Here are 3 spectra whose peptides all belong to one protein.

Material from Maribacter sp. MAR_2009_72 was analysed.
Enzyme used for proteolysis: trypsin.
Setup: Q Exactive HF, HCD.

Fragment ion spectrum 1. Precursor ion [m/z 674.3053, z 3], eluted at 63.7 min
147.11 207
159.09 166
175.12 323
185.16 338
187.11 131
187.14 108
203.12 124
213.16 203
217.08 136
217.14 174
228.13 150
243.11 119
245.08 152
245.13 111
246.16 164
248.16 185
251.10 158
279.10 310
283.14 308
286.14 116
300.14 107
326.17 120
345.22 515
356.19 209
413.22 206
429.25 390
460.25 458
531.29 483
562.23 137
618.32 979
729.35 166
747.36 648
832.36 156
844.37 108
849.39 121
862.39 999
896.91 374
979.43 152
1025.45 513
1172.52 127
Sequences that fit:
#1 LNQWGSYFYDESADVAR - near certain, 99%
Annotation:
| m/z | ion |
|---|---|
| 159.09 | W immonium |
| 175.12 | y1 |
| 217.08 | int. ES |
| 228.13 | b2 |
| 243.11 | int. NQ |
| 245.08 | int. DE |
| 246.16 | y2 |
| 251.10 | int. SY |
| 279.10 | int. YD |
| 286.14 | int. ADV |
| 345.22 | y3 |
| 356.19 | b3 |
| 460.25 | y4 |
| 531.29 | y5 |
| 618.32 | y6 |
| 729.35 | y7-H2O |
| 747.36 | y7 |
| 832.36 | b7-NH3 |
| 844.37 | y8-H2O |
| 849.39 | b7 |
| 862.39 | y8 |
| 979.43 | b8-NH3 |
| 1025.45 | y9 |
| 1172.52 | y10 |

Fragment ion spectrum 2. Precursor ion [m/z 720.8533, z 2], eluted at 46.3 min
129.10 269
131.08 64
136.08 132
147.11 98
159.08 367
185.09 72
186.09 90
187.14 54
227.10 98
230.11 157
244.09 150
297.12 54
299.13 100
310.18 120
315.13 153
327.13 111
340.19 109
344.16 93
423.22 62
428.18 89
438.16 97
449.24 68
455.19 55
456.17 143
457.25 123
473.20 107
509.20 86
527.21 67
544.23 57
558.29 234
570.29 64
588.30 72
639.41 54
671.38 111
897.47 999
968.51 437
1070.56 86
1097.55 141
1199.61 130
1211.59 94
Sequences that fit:
#1 TGANEAPEITFYK - near certain, 99%
Annotation:
| m/z | ion |
|---|---|
| 129.10 | y1-H2O |
| 131.08 | a2 |
| 136.08 | Y immonium |
| 147.11 | y1 |
| 159.08 | b2 |
| 186.09 | int. AN |
| 227.10 | int. PE |
| 230.11 | b3 |
| 244.09 | int. NE |
| 297.12 | int. ANE-H2O |
| 310.18 | y2 |
| 315.13 | int. ANE |
| 327.13 | b4-NH3 |
| 340.19 | int. PEI |
| 344.16 | b4 |
| 449.24 | y7^2 |
| 455.19 | b5-H2O |
| 456.17 | b5-NH3 |
| 457.25 | y3 |
| 473.20 | b5 |
| 527.21 | b6-NH3 |
| 544.23 | b6 |
| 558.29 | y4 |
| 588.30 | int. PEITF |
| 671.38 | y5 |
| 897.47 | y7 |
| 968.51 | y8 |
| 1097.55 | y9 |
| 1211.59 | y10 |

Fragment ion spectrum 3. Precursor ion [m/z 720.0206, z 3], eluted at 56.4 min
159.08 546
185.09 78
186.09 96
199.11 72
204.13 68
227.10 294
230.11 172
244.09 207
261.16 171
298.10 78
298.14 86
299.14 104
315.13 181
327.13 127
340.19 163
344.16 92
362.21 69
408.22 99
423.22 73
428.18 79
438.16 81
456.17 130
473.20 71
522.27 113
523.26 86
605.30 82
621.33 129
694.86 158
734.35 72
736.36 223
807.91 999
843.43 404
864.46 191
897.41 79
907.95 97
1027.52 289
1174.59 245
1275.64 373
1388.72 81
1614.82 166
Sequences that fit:
#1 TGANEAPEITFYKDVNFGGK - near certain, 99%
Annotation:
| m/z | ion |
|---|---|
| 159.08 | b2 |
| 186.09 | int. AN |
| 199.11 | int. PE-CO |
| 204.13 | y2 |
| 227.10 | int. PE |
| 230.11 | b3 |
| 244.09 | int. NE |
| 261.16 | y3 |
| 298.14 | int. EAP |
| 315.13 | int. ANE |
| 327.13 | b4-NH3 |
| 340.19 | int. PEI |
| 344.16 | b4 |
| 362.21 | int. ITF |
| 408.22 | y4 |
| 456.17 | b5-NH3 |
| 473.20 | b5 |
| 522.27 | y5 |
| 621.33 | y6 |
| 694.86 | y12^2 |
| 736.36 | y7 |
| 807.91 | y14^2 |
| 843.43 | y15^2 |
| 864.46 | y8 |
| 907.95 | y16^2 |
| 1027.52 | y9 |
| 1174.59 | y10 |
| 1275.64 | y11 |
| 1388.72 | y12 |
| 1614.82 | y14 |

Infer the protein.
DUF2911 domain-containing protein (SAMN05192540_2098, A0A1H4NY75, Maribacter dokdonensis).

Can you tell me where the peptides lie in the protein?
TGANEAPEITFYK (75-87), TGANEAPEITFYKDVNFGGK (75-94), LNQWGSYFYDESADVAR (120-136).

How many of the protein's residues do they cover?
The protein has 179 residues and they cover 37 of them (21%).